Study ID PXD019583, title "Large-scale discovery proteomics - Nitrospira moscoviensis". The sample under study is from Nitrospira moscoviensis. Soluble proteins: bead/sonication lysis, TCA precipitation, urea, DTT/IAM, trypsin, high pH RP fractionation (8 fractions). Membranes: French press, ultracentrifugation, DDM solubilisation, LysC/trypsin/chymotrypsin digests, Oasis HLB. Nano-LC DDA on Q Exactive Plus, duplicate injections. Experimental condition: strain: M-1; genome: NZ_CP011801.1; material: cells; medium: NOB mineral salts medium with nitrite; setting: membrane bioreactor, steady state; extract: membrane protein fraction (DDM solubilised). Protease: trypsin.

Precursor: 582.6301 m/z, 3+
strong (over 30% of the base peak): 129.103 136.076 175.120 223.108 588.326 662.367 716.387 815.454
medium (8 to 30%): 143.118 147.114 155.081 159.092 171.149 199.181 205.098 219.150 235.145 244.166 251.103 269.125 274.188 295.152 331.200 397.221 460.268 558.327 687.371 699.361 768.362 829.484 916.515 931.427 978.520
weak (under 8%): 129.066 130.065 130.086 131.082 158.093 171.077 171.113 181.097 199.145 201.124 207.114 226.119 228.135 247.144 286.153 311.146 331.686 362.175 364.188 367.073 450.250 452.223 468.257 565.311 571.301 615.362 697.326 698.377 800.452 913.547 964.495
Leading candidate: PGNKANDAYVQQWVR - 0.99
Chemical formula: C77H116N24O23
Precursor error: +2.3 ppm
Intensity explained: 52%
Cleavages seen: 12 of 14
Organism: Nitrospira moscoviensis
Residues whose order the peaks leave open: P1-G2, N6-D7
Peak annotations:
mz,ion
136.076,Y immonium
155.081,b2
158.093,y1-NH3
159.092,W immonium
175.120,y1
226.119,b5-NH3++
228.135,int VQ
269.125,b3
274.188,y2
286.153,y4-NH3++
397.221,b4
450.250,b5-H2O
460.268,y3
468.257,b5
571.301,y4-NH3
588.326,y4
697.326,b7
699.361,y5-NH3
716.387,y5
768.362,b8
815.454,y6
931.427,b9
978.520,y7